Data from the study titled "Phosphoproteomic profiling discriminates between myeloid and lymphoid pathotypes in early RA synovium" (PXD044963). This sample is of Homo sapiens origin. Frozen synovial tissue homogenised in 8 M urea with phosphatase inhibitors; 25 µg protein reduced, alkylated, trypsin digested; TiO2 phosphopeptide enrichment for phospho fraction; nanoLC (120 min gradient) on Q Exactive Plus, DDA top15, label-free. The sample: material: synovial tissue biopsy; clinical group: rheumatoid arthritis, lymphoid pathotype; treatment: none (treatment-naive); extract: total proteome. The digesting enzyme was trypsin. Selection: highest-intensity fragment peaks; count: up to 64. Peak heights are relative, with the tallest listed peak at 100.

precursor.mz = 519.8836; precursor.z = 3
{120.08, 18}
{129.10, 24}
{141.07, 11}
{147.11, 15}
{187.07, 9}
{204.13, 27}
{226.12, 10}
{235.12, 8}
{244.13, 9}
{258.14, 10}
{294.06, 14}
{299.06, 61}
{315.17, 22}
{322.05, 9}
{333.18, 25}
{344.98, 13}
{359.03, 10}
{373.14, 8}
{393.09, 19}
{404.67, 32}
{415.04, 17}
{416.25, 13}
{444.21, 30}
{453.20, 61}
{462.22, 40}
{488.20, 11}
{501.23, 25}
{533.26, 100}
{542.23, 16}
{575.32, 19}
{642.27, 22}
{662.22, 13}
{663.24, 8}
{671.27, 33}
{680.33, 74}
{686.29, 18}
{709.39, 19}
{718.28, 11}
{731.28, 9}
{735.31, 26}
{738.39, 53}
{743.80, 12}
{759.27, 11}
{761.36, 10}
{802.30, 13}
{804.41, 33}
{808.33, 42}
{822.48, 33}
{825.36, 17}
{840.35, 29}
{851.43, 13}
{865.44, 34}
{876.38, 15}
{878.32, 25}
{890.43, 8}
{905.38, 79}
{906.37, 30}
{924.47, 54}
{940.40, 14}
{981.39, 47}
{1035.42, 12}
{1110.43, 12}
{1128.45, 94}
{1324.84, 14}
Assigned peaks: y1 +K (147.11), y2 +G (204.13), y3 +E (333.18), y4 +E (462.22), y5 +A (533.26), y6 +F (680.33), y7 +C[Carbamidomethyl] (840.35), y11^2+ (686.29), y12^2+ +D (743.80), b2 +AD (187.07), b4 +DK[Carboxymethyl] (488.20), b7 +ETC[Carbamidomethyl] (878.32), y1-H2O (129.10), y3-H2O (315.17), y4-H2O (444.21), immonium F (120.08)
Ranking:
1. ADDK[Carboxymethyl]ETC[Carbamidomethyl]FAEEGK (0.65)
Observed mass: 1556.629 Da